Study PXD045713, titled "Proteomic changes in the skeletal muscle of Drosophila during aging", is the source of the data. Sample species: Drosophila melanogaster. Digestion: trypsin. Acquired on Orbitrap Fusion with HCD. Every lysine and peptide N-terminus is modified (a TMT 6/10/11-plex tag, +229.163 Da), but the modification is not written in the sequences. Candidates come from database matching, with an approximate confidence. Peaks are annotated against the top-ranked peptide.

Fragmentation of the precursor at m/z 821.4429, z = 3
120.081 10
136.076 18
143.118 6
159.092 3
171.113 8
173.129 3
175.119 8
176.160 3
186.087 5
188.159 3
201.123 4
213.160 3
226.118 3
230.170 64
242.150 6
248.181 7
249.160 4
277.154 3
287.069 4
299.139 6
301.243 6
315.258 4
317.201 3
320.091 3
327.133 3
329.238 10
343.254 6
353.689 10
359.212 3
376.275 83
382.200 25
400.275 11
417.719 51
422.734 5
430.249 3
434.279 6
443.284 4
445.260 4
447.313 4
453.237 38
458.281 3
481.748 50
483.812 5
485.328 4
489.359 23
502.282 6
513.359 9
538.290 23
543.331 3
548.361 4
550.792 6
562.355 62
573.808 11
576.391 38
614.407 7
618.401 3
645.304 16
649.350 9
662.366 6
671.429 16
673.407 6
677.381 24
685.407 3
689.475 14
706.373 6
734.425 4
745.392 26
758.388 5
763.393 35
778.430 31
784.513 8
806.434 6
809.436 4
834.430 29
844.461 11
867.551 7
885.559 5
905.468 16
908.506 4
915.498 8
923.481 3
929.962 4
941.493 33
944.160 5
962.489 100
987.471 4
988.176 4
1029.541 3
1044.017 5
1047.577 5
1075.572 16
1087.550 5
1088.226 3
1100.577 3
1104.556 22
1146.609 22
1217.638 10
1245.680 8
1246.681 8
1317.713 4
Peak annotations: y1 at 376.275, y2 at 562.355, y3 at 677.381, y4 at 778.430, y5 at 941.493, y6 at 1104.556, y7 at 1217.638, b1 at 317.201, b3 at 445.260, b4 at 502.282, b5 at 649.350, b6 at 706.373, b7 at 763.393, b8 at 834.430, b9 at 905.468, b10 at 962.489, b11 at 1075.572, b12 at 1146.609, b13 at 1245.680, y5-H2O at 923.481, y12-NH3^2+ at 806.434, a11 at 1047.577, internal GL-CO at 143.118, internal GL at 171.113, internal GAG at 186.087, internal VL at 213.160, internal AGL at 242.150, internal LY-CO at 249.160, internal LY at 277.154, internal YY-CO at 299.139, internal YY at 327.133, imm(F) at 120.081, imm(Y) at 136.076, imm(W) at 159.092, tag ion at 230.170, b13 M+1 at 1246.681
Top candidate: SGAGFGGAAGLAVLYYTDWK, probability 99%
Mods: only the fixed ones | Intensity explained: 53% | Cleavages seen: 18 of 19 | Organism: Drosophila melanogaster | Measured neutral mass: 2461.307 Da